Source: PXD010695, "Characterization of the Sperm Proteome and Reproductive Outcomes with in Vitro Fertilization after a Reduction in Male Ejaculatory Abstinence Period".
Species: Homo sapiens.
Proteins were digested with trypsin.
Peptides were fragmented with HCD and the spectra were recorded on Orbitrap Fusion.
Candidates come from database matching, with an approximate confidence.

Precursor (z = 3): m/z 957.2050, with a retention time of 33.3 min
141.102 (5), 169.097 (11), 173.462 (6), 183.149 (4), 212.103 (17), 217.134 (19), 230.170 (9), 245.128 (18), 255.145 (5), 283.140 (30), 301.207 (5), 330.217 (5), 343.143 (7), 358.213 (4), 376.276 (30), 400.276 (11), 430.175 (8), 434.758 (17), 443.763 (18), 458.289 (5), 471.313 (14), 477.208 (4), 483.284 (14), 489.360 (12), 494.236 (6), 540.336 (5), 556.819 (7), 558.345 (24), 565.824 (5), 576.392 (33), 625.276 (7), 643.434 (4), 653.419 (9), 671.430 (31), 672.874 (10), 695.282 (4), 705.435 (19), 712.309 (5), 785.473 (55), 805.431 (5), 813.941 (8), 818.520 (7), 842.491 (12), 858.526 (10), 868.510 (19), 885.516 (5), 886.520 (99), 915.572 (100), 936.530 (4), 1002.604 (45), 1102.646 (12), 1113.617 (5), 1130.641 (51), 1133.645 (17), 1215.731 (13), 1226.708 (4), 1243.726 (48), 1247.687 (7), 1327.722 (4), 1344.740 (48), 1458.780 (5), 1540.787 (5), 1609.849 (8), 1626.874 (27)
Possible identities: {"[+229.1629]-AVASLNTPFIPANPNMSPLESIK[+229.1629]": 0.99}
Calculated monoisotopic mass: 2868.5825 Da | Bond coverage: 20 of 22 | Protein: Bifunctional epoxide hydrolase 2 (EPHX2, P34913) | Taxon: Homo sapiens | Neutral mass: 2868.593 Da
Assigned peaks: 376.276 is y1 | 489.360 is y2 | 576.392 is y3 | 705.435 is y4 | 818.520 is y5 | 915.572 is y6 | 458.289 is y6++ | 1002.604 is y7 | 1133.645 is y8 | 1247.687 is y9 | 1344.740 is y10 | 672.874 is y10++ | 1458.780 is y11 | 1626.874 is y13 | 813.941 is y13++ | 301.207 is b1 | 400.276 is b2 | 471.313 is b3 | 558.345 is b4 | 671.430 is b5 | 785.473 is b6 | 886.520 is b7 | 1130.641 is b9 | 1243.726 is b10 | 1327.722 is y10-NH3 | 1609.849 is y13-NH3 | 805.431 is y13-NH3++ | 540.336 is b4-H2O | 653.419 is b5-H2O | 868.510 is b7-H2O | 1113.617 is b9-NH3 | 1226.708 is b10-NH3 | 643.434 is a5 | 858.526 is a7 | 1102.646 is a9 | 1215.731 is a10 | 141.102 is int(PA-CO) | 169.097 is int(PA) | 212.103 is int(NP) | 217.134 is int(PF-CO) | 245.128 is int(PF) | 283.140 is int(PAN) | 343.143 is int(PNM) | 358.213 is int(PFI) | 430.175 is int(PNMS) | 494.236 is int(PANPN) | 625.276 is int(PANPNM) | 230.170 is cleaved tag